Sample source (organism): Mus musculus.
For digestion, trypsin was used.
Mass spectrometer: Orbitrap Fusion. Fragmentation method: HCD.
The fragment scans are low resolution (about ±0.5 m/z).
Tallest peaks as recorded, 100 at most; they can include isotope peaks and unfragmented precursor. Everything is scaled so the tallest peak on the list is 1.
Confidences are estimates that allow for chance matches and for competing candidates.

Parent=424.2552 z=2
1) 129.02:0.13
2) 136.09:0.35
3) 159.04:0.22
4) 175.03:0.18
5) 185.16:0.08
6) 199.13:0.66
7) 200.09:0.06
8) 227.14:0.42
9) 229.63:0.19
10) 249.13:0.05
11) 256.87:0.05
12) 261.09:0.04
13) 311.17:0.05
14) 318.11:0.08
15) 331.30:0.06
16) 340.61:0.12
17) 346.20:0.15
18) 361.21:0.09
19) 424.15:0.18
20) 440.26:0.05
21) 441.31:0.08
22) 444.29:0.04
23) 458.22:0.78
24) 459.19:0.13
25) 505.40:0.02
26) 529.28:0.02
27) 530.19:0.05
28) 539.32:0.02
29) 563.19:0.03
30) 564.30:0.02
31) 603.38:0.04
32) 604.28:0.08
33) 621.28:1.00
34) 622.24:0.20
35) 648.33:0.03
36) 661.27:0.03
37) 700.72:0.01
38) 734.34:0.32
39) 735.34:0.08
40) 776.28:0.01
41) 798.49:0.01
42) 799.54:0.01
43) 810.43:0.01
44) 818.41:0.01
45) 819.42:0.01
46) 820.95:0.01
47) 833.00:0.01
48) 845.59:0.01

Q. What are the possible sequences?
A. ILYPSVR
Match confidence: 99%

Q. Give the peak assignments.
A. 621.28: y5 | 458.22: y4 | 199.13: a2 | 227.14: b2 | 136.09: immonium Y | 734.34: y6 | 622.24: y5 13C | 229.63: y4(2+) | 175.03: y1 | 459.19: y4 13C | 361.21: y3 | 604.28: y5-17 | 735.34: y6 13C | 441.31: y4-17 | 440.26: y4-18 | 311.17: y5(2+) | 603.38: y5-18

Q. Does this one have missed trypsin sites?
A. No missed sites.

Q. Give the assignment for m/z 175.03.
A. Identity of m/z 175.03: y1 - the last residue (R), charge 1+.